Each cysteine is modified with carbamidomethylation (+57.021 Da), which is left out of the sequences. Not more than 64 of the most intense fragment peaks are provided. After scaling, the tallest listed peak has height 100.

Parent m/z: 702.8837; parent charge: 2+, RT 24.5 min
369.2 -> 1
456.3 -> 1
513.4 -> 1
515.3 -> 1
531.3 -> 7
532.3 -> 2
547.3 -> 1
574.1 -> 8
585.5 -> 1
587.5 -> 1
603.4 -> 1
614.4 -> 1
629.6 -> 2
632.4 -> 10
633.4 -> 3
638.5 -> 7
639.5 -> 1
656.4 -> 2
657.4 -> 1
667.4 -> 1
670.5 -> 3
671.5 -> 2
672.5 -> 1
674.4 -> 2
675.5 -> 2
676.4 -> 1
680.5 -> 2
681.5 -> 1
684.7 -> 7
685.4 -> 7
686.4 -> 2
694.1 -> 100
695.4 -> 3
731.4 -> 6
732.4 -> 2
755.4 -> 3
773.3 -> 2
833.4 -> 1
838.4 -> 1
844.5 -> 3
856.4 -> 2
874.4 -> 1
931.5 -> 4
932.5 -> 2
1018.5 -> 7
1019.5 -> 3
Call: EEKSSLVTPSISK
Posterior probability: 99%
Close rivals: none
Molecular formula: C60H105N15O23
Precursor mass error: +1.5 ppm
Intensity explained: 75%
Bond coverage: 8 of 12
Neutral mass: 1403.753 Da
Stretches of unproven order: P9-K13
Marked peaks:
y5 531.3
y6 632.4
y7 731.4
y8 844.5
y9 931.5
y10 1018.5
y11(2+) 574.1
y12(2+) 638.5
b6 674.4
b7-H2O 755.4
b8-H2O 856.4
precursor-H2O(2+) 694.1
y5+i 532.3
y6+i 633.4
y7+i 732.4
y9+i 932.5
y10+i 1019.5

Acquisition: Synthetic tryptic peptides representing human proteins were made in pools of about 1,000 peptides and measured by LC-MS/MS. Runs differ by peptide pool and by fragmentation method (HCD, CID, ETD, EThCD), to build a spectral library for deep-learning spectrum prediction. Experimental condition: run type: standard; material: synthetic tryptic peptide pool. Fragment spectra were generated by CID and measured on Orbitrap Fusion ETD. MS2 resolution: low (0.5 m/z tolerance). Material: synthetic peptides.